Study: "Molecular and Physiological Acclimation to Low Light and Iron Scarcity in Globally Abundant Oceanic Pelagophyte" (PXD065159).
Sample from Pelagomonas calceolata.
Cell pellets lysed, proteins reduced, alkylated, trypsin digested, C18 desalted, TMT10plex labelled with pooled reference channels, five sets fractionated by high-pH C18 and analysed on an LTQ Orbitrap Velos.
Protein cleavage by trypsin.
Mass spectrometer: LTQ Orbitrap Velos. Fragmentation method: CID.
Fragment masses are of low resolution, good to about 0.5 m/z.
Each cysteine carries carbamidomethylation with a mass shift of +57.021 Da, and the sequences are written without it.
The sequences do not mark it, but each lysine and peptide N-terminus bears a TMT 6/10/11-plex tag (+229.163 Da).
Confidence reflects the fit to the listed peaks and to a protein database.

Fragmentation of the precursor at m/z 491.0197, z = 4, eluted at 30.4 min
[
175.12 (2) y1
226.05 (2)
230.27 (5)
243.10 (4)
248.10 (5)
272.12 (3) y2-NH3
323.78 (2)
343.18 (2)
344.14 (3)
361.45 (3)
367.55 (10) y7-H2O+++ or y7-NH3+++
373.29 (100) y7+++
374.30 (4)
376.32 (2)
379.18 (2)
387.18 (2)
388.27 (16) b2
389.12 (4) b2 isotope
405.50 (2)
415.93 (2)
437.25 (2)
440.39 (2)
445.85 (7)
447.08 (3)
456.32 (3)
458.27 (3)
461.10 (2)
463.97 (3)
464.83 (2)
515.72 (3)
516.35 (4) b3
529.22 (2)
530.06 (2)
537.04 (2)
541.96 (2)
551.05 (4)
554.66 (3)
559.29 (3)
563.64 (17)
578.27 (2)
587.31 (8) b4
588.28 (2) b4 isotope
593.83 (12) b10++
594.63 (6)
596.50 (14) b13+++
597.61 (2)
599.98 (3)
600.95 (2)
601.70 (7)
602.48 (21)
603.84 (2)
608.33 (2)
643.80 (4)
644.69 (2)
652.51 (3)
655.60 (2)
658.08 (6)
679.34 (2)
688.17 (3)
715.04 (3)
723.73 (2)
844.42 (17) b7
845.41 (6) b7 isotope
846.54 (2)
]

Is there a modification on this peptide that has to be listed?
No reportable modification.

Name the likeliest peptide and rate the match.
ASQAAADARDEKNR
Certainty: firm, 99%
Other candidates: nothing close

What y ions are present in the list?
y1 and y7.